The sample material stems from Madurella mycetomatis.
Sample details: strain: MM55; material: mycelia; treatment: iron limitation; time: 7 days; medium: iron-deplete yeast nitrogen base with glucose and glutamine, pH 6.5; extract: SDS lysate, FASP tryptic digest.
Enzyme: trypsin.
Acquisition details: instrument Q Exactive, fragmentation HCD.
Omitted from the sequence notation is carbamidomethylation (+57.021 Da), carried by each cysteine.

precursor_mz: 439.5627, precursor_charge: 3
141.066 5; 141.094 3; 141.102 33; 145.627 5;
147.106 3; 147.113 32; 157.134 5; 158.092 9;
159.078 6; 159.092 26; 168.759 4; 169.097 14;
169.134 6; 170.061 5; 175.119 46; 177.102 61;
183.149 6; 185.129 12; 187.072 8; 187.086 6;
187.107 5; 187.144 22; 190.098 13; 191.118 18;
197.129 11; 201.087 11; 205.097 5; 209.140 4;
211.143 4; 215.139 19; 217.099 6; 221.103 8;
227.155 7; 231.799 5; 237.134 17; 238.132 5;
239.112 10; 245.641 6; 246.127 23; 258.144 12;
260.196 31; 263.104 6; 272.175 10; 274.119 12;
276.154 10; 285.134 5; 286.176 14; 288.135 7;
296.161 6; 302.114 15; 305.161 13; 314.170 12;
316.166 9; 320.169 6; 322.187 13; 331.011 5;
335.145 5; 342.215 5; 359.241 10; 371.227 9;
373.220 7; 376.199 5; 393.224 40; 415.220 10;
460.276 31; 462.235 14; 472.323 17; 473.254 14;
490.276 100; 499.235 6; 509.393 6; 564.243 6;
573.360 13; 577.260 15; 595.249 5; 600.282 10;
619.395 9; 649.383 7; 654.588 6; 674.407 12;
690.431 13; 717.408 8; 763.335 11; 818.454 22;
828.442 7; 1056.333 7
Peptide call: FDVHTNLPAFR
Chance of being right: 99%
Modified residues: none; Molecular formula: C61H89N17O16; Calculated mass: 1315.6673 Da; Explained intensity: 28%; Bonds covered: 7 of 10; Protein's organism: Madurella mycetomatis; Measured neutral mass: 1315.666 Da; Residues whose order the peaks leave open: F1-D2, V3-H4, N6-L7
Fragment matches: y1 (175.119), y2 (322.187), y3 (393.224), y4 (490.276), y4^2 (245.641), y6 (717.408), y7 (818.454), b2 (263.104), b4 (499.235), b5 (600.282), y1-17 (158.092), y2-17 (305.161), y3-17 (376.199), y4-17 (473.254), int PAF (316.166)